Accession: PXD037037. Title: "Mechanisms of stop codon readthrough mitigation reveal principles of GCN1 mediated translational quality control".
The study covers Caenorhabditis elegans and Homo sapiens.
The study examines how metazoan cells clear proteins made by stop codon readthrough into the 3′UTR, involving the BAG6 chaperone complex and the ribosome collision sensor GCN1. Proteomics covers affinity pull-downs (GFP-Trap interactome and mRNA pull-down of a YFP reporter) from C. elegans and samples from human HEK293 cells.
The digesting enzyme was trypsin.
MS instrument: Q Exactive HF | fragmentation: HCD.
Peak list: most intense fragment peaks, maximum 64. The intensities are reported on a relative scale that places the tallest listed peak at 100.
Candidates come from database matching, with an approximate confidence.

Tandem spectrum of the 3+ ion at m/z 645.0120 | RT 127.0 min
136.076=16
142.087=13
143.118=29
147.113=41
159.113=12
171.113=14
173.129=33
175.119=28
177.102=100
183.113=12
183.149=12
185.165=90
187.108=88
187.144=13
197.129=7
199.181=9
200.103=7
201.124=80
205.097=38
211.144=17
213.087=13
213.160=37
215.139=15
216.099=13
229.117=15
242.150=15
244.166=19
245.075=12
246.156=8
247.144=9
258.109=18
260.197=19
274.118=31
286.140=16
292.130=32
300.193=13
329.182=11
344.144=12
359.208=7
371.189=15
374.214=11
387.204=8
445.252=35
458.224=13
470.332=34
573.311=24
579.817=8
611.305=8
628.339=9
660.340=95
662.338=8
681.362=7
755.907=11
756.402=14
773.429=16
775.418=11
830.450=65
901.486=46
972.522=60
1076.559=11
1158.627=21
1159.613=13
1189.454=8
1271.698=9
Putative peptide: GFSLQELK(+58.01)AAGISQAQAR
Chance of being right: 75%
Neutral mass: 1932.014 Da
Fragment annotation:
136.076=16 "?"
142.087=13 "?"
143.118=29 "GI-CO internal"
147.113=41 "?"
159.113=12 "?"
171.113=14 "GI internal"
173.129=33 "SL-CO internal"
175.119=28 "y1"
177.102=100 "a2"
183.113=12 "SL-H2O internal"
183.149=12 "?"
185.165=90 "?"
187.108=88 "?"
187.144=13 "?"
197.129=7 "?"
199.181=9 "?"
200.103=7 "QA internal"
201.124=80 "SL internal"
205.097=38 "b2"
211.144=17 "?"
213.087=13 "?"
213.160=37 "?"
215.139=15 "?"
216.099=13 "SQ internal"
229.117=15 "?"
242.150=15 "LQ internal"
244.166=19 "?"
245.075=12 "?"
246.156=8 "y2"
247.144=9 "?"
258.109=18 "QE internal"
260.197=19 "?"
274.118=31 "b3-H2O"
286.140=16 "?"
292.130=32 "b3"
300.193=13 "LK(+58.01) internal"
329.182=11 "SLQ internal"
344.144=12 "?"
359.208=7 "?"
371.189=15 "?"
374.214=11 "y3"
387.204=8 "b4-H2O"
445.252=35 "y4"
458.224=13 "SLQE internal"
470.332=34 "?"
573.311=24 "y5"
579.817=8 "y11++"
611.305=8 "?"
628.339=9 "b12-H2O++"
660.340=95 "y6"
662.338=8 "?"
681.362=7 "?"
755.907=11 "y14-H2O++"
756.402=14 "y7-NH3"
773.429=16 "y7"
775.418=11 "?"
830.450=65 "y8"
901.486=46 "y9"
972.522=60 "y10"
1076.559=11 "?"
1158.627=21 "y11"
1159.613=13 "?"
1189.454=8 "?"
1271.698=9 "y12"